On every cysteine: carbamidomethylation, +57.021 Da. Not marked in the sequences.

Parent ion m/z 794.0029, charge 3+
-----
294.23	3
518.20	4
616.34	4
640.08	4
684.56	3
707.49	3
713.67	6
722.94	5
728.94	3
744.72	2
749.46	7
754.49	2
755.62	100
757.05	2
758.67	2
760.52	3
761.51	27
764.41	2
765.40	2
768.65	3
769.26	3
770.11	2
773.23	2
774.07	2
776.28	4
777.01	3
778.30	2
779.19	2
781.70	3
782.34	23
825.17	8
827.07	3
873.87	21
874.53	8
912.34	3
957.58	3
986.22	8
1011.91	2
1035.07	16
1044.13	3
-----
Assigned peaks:
- y2 +FK, 294.23
- y15++, 957.58
- b17++, 1044.13
- b17-H2O++, 1035.07
- y14++ or b15-H3PO4++, 873.87
- precursor-H3PO4+++, 761.51
Peptide candidates:
  ELSHS(ph)PPRENSFESS(ph)LEFK, 20%
  ELSHS(ph)PPRENSFES(ph)SLEFK, 15%
  ELS(ph)HSPPRENSFESS(ph)LEFK, 15%
  ELS(ph)HSPPRENSFES(ph)SLEFK, 15%
The doubt is over which residue is modified.

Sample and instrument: The sample originates from Mus musculus. Proteins were cut into peptides with trypsin. Mass spectrometer used: LTQ Orbitrap. Fragments were measured at unit resolution, so match them within 0.5 m/z.